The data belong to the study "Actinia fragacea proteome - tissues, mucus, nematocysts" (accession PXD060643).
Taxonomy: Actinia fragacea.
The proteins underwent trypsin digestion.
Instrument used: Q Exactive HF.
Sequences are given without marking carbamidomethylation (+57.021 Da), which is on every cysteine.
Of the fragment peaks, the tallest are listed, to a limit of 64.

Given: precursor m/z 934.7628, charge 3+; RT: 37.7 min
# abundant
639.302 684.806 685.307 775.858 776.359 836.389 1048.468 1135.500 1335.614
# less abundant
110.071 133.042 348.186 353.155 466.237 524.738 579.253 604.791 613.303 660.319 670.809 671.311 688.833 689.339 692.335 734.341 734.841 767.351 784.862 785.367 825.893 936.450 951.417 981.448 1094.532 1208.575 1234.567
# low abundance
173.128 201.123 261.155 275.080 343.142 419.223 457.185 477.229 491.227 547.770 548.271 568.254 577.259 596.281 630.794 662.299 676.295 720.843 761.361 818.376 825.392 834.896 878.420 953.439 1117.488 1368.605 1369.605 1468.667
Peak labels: {"110.071": "imm H", "133.042": "imm C(cam)", "173.128": "internal VT-CO", "201.123": "internal VT", "261.155": "y3", "275.080": "internal NC", "348.186": "y4", "353.155": "b3", "419.223": "y5", "466.237": "b4", "491.227": "b9 2+", "524.738": "y11 2+", "547.770": "b10 2+", "548.271": "b10 2+ M+1", "568.254": "y12 2+", "579.253": "y6", "596.281": "b11-NH3 2+", "604.791": "b11 2+", "660.319": "b6", "676.295": "b12-NH3 2+", "684.806": "b12 2+", "685.307": "b12 2+ M+1", "692.335": "y7", "734.341": "b13 2+", "734.841": "b13 2+ M+1", "761.361": "b7", "775.858": "b14-H2O 2+", "776.359": "b14-H2O 2+ M+1", "784.862": "b14 2+", "785.367": "b14 2+ M+1", "825.392": "b15-H2O 2+", "825.893": "b15-H2O 2+ M+1", "836.389": "y9", "951.417": "y10", "981.448": "b9", "1048.468": "y11", "1094.532": "b10", "1117.488": "y12-H2O", "1135.500": "y12", "1208.575": "b11", "1234.567": "y13", "1335.614": "y14", "1368.605": "b12", "1369.605": "b12 M+1"}
Best match: TNHIGHTGYLNCVTVSPDGSLCASGGK
P(correct): 90%
PTMs: only the fixed ones
Elemental formula: C116H184N36O41S2
Monoisotopic mass: 2801.2861 Da
Bond coverage: 19 of 26
Measured neutral mass: 2801.267 Da